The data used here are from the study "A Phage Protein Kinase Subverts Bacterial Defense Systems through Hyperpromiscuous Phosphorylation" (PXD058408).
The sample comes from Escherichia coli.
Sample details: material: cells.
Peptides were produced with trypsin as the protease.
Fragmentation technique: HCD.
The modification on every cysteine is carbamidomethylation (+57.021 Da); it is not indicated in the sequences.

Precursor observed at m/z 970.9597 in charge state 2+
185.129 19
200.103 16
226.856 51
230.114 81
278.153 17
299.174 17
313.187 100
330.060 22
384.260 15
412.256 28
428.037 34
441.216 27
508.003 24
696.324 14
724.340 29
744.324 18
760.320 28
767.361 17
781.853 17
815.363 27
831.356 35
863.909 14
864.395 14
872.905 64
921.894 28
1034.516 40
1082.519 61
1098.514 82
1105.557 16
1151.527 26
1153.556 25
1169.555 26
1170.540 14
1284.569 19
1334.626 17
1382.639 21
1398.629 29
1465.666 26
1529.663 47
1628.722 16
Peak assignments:
- 278.15: y2
- 441.22: y3
- 744.32: y6
- 815.36: y7
- 1082.52: y10
- 1153.56: y11
- 1529.66: y14
- 1628.72: y15
- 185.13: b2
- 313.19: b3
- 412.26: b4
- 1465.67: y14-CH4SO
- 384.26: a4
- 299.17: int AQV
Potential peptides: {"IAQVM(+15.99)NDAPAVASTDYMK": "70%", "IAQVMNDAP(+15.99)AVASTDYMK": "15%", "IAQVMNDAPAVASTDYM(+15.99)K": "10%"}
The fragments leave the site open.
Source protein: Pyruvate dehydrogenase E1 component (aceE, P0AFG9)
Position in protein: 789-806
Taxon: Escherichia coli
Measured neutral mass: 1939.905 Da